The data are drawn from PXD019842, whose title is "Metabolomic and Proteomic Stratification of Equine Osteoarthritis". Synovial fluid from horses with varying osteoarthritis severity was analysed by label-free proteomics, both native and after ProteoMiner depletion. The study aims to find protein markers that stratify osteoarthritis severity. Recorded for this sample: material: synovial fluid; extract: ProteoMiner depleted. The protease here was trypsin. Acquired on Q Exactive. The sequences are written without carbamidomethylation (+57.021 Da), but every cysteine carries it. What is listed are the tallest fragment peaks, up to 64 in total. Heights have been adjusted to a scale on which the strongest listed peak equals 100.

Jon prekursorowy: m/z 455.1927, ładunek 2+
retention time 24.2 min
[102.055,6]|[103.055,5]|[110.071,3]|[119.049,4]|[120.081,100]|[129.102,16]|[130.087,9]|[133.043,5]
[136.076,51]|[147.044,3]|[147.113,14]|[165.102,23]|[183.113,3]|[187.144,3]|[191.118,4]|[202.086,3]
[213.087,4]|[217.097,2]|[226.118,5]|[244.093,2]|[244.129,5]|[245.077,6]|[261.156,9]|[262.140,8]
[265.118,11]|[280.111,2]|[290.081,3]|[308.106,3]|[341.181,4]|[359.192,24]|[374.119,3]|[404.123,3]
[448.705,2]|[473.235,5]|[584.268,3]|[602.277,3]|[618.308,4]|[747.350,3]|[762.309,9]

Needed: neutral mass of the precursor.
In daltons, 908.371, from (m/z − 1.00728) × 2.

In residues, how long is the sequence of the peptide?
Length: 7 residues.

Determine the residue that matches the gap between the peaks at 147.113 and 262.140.
Between the peaks lies a gap of 115.027, matching aspartate (D), for which the residue mass is 115.027.

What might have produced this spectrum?
FCENPDK
Probability: 0.99

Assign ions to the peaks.
102.06,Imm-E
120.08,Imm-F
129.10,y1-H2O
130.09,y1-NH3
133.04,Imm-C(cam)
147.11,y1
213.09,PD internal
244.09,EN internal
244.13,y2-H2O
262.14,y2
280.11,a2
290.08,CE internal
308.11,b2
341.18,y3-H2O
359.19,y3
404.12,CEN internal
473.24,y4
584.27,y5-H2O
602.28,y5
762.31,y6

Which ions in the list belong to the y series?
y1, y2, y3, y4, y5 and y6.

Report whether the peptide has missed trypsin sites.
It has none.